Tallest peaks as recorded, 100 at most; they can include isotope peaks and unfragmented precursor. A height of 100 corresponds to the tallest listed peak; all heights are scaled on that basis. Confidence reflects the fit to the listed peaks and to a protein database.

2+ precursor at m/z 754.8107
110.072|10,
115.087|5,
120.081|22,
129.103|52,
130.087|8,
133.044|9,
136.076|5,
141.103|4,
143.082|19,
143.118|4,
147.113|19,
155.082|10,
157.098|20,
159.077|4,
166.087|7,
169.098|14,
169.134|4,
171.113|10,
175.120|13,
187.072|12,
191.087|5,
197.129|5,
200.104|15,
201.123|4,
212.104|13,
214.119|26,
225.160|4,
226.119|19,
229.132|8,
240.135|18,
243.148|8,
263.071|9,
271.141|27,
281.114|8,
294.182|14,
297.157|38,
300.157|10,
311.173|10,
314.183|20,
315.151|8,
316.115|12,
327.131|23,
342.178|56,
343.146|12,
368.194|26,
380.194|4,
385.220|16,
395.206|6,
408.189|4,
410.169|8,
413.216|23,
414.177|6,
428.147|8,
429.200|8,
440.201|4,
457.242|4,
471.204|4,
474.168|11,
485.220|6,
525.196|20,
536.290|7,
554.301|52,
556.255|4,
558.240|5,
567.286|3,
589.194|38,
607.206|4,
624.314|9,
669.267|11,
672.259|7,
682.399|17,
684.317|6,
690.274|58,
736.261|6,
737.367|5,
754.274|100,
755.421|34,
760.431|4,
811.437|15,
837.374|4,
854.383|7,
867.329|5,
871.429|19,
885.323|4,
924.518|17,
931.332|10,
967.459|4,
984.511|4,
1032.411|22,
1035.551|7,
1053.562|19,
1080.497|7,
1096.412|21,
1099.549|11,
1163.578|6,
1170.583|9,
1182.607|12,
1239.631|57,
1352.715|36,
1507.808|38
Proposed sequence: AAAAGAPGGMPGGDM(+15.99)DF 95%
Modified residues: oxidation on M15
Calculated mass: 1507.6072 Da
Mass error: -0.2 ppm
Explained intensity: 23%
Bond coverage: 9 of 16
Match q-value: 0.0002
Protein: Chaperonin GroEL (groL1, A0ABY3Z162)
Precursor neutral mass: 1507.607 Da
Stretches of unproven order: A4-G5, P7-G8, M10-D14
What each peak is:
166.09 → y(1)
281.11 → y(2)
428.15 → y(3)
885.32 → y(8)
1096.41 → y(11)
143.08 → b(2)
214.12 → b(3)
342.18 → b(5)
413.22 → b(6)
567.29 → b(8)
624.31 → b(9)
690.27 → y(7)-CH4SO
736.26 → y(7)-H2O
1032.41 → y(11)-CH4SO
395.21 → b(6)-H2O
115.09 → a(2)
314.18 → a(5)
385.22 → a(6)
120.08 → imm F

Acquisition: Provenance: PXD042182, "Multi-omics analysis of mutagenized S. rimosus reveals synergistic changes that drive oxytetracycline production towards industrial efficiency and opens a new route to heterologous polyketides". The sample under study is from Streptomyces rimosus subsp. rimosus. Experimental condition: material: cells. The proteins had been digested by trypsin. Mass spectrometer: Q Exactive HF. Multiply charged fragments may be listed at their singly charged m/z, since the data were charge-deconvoluted.